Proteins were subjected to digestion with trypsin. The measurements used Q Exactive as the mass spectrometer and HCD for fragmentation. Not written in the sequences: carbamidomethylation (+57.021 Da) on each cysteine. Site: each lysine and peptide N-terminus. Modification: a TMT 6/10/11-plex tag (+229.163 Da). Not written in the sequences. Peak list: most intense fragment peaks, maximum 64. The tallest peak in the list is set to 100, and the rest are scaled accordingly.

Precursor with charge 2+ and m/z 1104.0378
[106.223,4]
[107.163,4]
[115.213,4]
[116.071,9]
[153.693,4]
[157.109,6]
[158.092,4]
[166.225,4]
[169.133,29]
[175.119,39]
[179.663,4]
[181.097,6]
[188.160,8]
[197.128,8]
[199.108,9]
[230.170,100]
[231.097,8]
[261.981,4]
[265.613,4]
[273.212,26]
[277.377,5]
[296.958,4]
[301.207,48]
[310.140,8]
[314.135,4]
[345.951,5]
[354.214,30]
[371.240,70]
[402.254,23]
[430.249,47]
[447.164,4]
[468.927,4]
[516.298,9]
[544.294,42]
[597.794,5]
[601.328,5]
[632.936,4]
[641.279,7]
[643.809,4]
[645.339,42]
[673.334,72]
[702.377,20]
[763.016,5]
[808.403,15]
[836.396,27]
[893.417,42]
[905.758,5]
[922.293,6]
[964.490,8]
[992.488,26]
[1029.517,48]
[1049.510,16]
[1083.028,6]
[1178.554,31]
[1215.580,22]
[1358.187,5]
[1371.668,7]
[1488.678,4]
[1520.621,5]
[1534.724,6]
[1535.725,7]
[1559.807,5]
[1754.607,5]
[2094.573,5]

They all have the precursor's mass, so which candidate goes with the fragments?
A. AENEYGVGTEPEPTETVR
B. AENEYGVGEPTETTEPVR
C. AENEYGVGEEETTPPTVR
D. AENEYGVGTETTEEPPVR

B, that is, AENEYGVGEPTETTEPVR. How many b and y ions does each candidate match? 13 for A, 17 for B, 14 for C and 13 for D.

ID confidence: 99%
Matched peaks: y(1)-18 = 157.109 | y(1)-17 = 158.092 | PV-28 internal = 169.133 | y(1) = 175.119 | PT-18 internal = 181.097 | PV internal = 197.128 | PT internal = 199.108 | intact tag = 230.170 | TE internal = 231.097 | a(1) = 273.212 | b(1) = 301.207 | y(3)-17 = 354.214 | y(3) = 371.240 | a(2) = 402.254 | b(2) = 430.249 | a(3) = 516.298 | b(3) = 544.294 | y(5) = 601.328 | a(4) = 645.339 | b(4) = 673.334 | y(6) = 702.377 | a(5) = 808.403 | b(5) = 836.396 | b(6) = 893.417 | a(7) = 964.490 | b(7) = 992.488 | y(9) = 1029.517 | b(8) = 1049.510 | b(9) = 1178.554 | y(11) = 1215.580 | y(13) = 1371.668 | b(12)-17 = 1488.678 | y(14) = 1534.724 | y(14) iso1 = 1535.725